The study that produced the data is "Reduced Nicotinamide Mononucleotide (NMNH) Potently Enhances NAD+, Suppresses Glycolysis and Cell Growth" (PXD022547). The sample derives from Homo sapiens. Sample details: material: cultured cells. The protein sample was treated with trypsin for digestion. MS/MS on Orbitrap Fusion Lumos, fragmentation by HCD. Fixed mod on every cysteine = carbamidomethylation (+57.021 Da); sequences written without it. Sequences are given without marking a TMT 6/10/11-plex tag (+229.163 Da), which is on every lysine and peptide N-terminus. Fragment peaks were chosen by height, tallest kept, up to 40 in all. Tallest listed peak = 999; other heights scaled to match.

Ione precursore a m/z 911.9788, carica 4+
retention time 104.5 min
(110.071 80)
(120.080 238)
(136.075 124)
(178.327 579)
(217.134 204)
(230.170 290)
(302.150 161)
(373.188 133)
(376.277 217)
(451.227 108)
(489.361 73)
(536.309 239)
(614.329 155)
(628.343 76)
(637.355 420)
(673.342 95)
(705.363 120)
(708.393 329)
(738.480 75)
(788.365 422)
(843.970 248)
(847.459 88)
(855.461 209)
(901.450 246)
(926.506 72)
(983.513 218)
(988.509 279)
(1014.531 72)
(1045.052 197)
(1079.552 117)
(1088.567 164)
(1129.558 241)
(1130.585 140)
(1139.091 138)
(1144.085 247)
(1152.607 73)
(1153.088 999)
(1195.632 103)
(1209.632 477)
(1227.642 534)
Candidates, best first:
* EAGADDILDISKCELSEIPFGAFATCK (confident)
Mods: only the fixed ones; Theoretical neutral mass: 3643.8722 Da; Explained intensity: 80%; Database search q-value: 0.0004; Precursor neutral mass: 3643.886 Da; Order taken from the database: E1-D5, I10-K12, C13-E14
What each peak is:
120.080  imm F
230.170  whole tag
302.150  internal PFG
373.188  internal PFGA
376.277  y1
536.309  y2
614.329  y9(2+)
637.355  y3
673.342  b5
708.393  y4
788.365  b6
843.970  b12(2+)
855.461  y5
901.450  b7
926.506  y6
983.513  y7
988.509  b14(2+)
1014.531  b8
1045.052  b15(2+)
1079.552  b16-H2O(2+)
1088.567  b16(2+)
1129.558  b9
1130.585  y8
1144.085  b17-H2O(2+)
1153.088  b17(2+)
1209.632  b18(2+)
1227.642  y9